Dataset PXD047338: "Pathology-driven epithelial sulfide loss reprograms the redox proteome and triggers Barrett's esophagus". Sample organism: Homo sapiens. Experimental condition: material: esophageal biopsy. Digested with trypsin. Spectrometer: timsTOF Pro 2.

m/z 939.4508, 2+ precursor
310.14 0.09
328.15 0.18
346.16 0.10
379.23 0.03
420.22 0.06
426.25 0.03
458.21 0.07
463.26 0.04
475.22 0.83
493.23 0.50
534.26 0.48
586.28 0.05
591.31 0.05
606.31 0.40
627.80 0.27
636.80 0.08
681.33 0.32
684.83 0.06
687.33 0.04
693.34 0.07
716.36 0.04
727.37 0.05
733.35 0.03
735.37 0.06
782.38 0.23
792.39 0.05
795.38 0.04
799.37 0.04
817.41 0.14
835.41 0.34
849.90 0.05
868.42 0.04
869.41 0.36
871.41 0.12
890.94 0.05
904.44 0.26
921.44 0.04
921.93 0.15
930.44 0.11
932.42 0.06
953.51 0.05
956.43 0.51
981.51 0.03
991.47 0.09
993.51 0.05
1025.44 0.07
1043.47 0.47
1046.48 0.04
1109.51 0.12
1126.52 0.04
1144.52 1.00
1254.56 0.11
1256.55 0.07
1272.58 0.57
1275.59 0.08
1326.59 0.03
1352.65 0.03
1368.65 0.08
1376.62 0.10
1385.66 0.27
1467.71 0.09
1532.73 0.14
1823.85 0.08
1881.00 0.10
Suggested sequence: [Acetyl]-TTTFLQTSSSTFGGGSTR (confidence 99%)
Modifications: acetylation on the N-terminus; Elemental formula: C79H124N22O31; Explained intensity: 76%; Cleavages seen: 11 of 17; Protein match: Keratin, type I cytoskeletal 15 (KRT15, P19012); Protein's organism: Homo sapiens; Measured neutral mass: 1876.887 Da
What each peak is:
* 420.22 = y(4)
* 534.26 = y(6)
* 681.33 = y(7)
* 782.38 = y(8)
* 869.41 = y(9)
* 956.43 = y(10)
* 1043.47 = y(11)
* 1144.52 = y(12)
* 1272.58 = y(13)
* 636.80 = y(13)++
* 1385.66 = y(14)
* 693.34 = y(14)++
* 1532.73 = y(15)
* 346.16 = b(3)
* 493.23 = b(4)
* 606.31 = b(5)
* 835.41 = b(7)
* 1126.52 = y(12)-H2O
* 1254.56 = y(13)-H2O
* 1368.65 = y(14)-NH3
* 328.15 = b(3)-H2O
* 475.22 = b(4)-H2O
* 716.36 = b(6)-H2O
* 817.41 = b(7)-H2O
* 904.44 = b(8)-H2O
* 991.47 = b(9)-H2O
* 930.44 = precursor-H2O++
* 463.26 = internal TTFL